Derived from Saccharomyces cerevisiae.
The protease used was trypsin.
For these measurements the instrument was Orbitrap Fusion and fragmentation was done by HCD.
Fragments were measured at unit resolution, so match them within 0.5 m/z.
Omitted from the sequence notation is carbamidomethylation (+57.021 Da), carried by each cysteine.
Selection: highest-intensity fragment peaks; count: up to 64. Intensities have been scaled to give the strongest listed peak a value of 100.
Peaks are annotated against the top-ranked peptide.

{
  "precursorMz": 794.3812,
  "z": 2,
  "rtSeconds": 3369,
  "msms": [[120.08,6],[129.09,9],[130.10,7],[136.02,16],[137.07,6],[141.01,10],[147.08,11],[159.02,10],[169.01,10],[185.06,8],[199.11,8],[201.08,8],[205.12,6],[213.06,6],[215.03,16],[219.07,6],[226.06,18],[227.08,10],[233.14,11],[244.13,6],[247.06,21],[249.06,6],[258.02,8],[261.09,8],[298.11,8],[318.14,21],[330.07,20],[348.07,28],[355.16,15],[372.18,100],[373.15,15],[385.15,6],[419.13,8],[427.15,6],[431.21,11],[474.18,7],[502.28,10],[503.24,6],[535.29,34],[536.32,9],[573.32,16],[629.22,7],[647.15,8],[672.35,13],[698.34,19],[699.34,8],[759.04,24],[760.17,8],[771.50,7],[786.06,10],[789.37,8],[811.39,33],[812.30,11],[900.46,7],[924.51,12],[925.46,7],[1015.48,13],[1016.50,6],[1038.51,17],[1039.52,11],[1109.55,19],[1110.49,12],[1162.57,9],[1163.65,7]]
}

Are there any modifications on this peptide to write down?
None.

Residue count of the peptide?
Peptide length = 13 residues.

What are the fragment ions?
y1+ (147.08) | y3+ (372.18) | y4+ (535.29) | y5+ (698.34) | y6+ (811.39) | y7+ (924.51) | y8+ (1038.51) | y9+ (1109.55) | b2+ (247.06) | b3+ (348.07) | y1-H2O+ (129.09) | y2-NH3+ (258.02) | y3-NH3+ (355.16) | b3-H2O+ (330.07) | b6-NH3+ (647.15) | a2+ (219.07) | imm(Y) (136.02) | y3+ iso1 (373.15) | y4+ iso1 (536.32) | y5+ iso1 (699.34) | y6+ iso1 (812.30) | y7+ iso1 (925.46) | y8+ iso1 (1039.52) | y9+ iso1 (1110.49)

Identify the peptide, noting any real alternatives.
MDTMANILYYPQK (0.99)